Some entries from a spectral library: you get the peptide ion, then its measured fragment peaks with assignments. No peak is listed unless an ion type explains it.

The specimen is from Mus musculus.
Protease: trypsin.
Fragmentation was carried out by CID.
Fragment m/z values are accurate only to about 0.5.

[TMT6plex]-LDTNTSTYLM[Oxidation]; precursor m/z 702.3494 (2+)
279.06	38	y2
442.02	25	y3
443.02	1	y3 M+1
543.09	12	y4
630.04	7	y5
673.00	8	b4
693.29	63	prec-H2O++
731.07	5	y6
774.25	10	b5
845.31	3	y7
861.16	15	b6
962.33	39	b7
1125.45	96	b8
1220.43	2	b9-H2O
1238.55	100	b9
Confidence: 99%

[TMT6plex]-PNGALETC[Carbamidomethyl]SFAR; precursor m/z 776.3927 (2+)
376.17	3	y3-NH3
441.09	7	b2
442.07	3	b2 M+1
498.10	4	b3
541.23	4	a4
569.15	12	b4
640.33	15	y5
682.17	9	b5
723.28	3	y6-H2O
724.17	4	y6-NH3
741.14	25	y6
768.03	100	prec-NH3++
811.19	19	b6
870.26	7	y7
912.27	3	b7
1055.25	5	b8-NH3
1072.31	3	b8
1111.21	4	y10
1142.33	4	b9-NH3
1159.27	4	b9
1306.38	3	b10
1377.37	3	b11
Confidence: 99%

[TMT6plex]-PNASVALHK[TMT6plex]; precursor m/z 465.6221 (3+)
257.15	85	y2++
313.80	28	y3++
349.11	19	y4++
376.16	79	y1
377.16	12	y1 M+1
385.30	23	b6++
398.79	5	y5++
441.16	12	b2
459.60	58	prec-H2O+++
510.35	35	b8++
513.23	100	y2
514.15	20	y2 M+1
581.17	11	b4-H2O
582.32	5	b4-H2O M+1
599.13	12	b4
600.17	3	b4 M+1
626.22	17	y3
627.20	5	y3 M+1
697.18	8	y4
698.18	34	b5
699.27	7	b5 M+1
769.14	56	b6
770.16	15	b6 M+1
882.26	43	b7
Confidence: 99%